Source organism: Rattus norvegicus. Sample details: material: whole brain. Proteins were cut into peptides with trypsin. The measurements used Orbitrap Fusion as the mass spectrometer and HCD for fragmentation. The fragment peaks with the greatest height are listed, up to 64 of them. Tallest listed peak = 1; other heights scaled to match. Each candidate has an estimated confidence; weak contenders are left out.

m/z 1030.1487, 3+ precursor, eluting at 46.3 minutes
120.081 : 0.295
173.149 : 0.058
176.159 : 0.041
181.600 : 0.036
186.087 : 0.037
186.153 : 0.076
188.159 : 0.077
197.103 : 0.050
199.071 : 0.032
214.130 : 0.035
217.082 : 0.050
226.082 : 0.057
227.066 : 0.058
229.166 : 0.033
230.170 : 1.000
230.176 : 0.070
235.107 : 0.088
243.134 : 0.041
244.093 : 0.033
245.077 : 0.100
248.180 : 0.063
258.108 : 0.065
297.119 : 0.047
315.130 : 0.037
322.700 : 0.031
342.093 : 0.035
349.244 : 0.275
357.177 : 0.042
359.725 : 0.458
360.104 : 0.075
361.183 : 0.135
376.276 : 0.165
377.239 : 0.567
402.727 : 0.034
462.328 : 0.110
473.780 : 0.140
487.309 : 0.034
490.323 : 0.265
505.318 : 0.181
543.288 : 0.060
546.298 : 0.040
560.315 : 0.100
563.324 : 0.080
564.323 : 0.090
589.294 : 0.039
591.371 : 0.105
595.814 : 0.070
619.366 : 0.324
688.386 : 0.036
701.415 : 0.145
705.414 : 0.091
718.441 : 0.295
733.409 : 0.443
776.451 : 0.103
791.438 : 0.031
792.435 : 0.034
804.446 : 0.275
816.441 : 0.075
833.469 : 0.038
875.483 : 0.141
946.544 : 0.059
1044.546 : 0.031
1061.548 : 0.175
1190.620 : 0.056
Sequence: (tmt)-FLENAAADFSDEDEDEDIDGREK(tmt)
Posterior probability: 99%
PTMs: a TMT 6/10/11-plex tag on the N-terminus and a TMT 6/10/11-plex tag on K23 | Calculated monoisotopic mass: 3087.4198 Da | Mass error: +1.4 ppm | Backbone bonds with an ion: 13 of 22 | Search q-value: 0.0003 | Neutral mass: 3087.424 Da | Residues the ladder does not order: A7-D8, F9-D15, E16-D17, G20-R21
Fragment annotation:
- y1, 376.276
- y2, 505.318
- y4, 718.441
- y4^2, 359.725
- y5, 833.469
- y6, 946.544
- y6^2, 473.780
- y8, 1190.620
- y8^2, 595.814
- b1, 377.239
- b2, 490.323
- b3, 619.366
- b4, 733.409
- b5, 804.446
- b6, 875.483
- b8, 1061.548
- y2-H2O, 487.309
- y3-NH3^2, 322.700
- y4-NH3, 701.415
- y5-NH3, 816.441
- y7-NH3, 1044.546
- a1, 349.244
- a2, 462.328
- a3, 591.371
- a4, 705.414
- a5, 776.451
- internal NA, 186.087
- internal GR, 214.130
- internal DE-CO, 217.082
- internal EN-H2O, 226.082
- internal DE-H2O, 227.066
- internal FS, 235.107
- internal LE, 243.134
- internal EN, 244.093
- internal DE, 245.077
- internal AAD, 258.108
- internal ENA-H2O, 297.119
- internal ENA, 315.130
- internal DED-H2O, 342.093
- internal LEN, 357.177
- internal DED, 360.104
- imm F, 120.081
- intact tag, 230.170